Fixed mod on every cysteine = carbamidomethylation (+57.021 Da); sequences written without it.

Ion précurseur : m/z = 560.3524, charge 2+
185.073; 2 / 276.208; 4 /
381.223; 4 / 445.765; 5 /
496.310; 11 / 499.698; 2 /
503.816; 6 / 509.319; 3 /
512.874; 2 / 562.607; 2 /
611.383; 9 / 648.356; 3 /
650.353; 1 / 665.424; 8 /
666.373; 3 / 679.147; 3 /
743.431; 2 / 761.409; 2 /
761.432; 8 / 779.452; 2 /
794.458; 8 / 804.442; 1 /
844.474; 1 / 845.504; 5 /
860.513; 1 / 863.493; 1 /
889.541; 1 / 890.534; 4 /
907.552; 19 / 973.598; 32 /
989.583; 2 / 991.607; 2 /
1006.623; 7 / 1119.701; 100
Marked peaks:
* 445.765 = y7-17^2
* 503.816 = y8^2
* 509.319 = y4
* 611.383 = b5
* 665.424 = y5
* 794.458 = y6
* 845.504 = b7
* 889.541 = y7-18
* 890.534 = y7-17
* 907.552 = y7
* 973.598 = b8
* 989.583 = y8-17
* 1006.623 = y8
* 1119.701 = precursor
Peptide: IVIERPHKK
Reliability: very strong
Runners-up: none close
Chemical formula: C51H90N16O12
Monoisotopic mass: 1118.6924 Da
Mass error: -1.9 ppm
Cleavages seen: 7 of 8
Species: Brucella abortus
Measured neutral mass: 1118.690 Da
Residues whose order the peaks leave open: P6-H7

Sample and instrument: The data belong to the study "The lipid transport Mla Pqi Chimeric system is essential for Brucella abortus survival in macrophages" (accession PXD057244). Species: Brucella abortus. Cells lysed with DDM buffer and sonicated; avidin blocking; MpcA-StrepTag affinity purification on MagStrep XT beads; FASP tryptic digestion; LC-MS/MS on a timsTOF Pro. Recorded for this sample: material: cell lysate; extract: Strep-tag affinity pull-down of MpcA (MagStrep XT beads). The digestion used trypsin. The instrument was timsTOF Pro.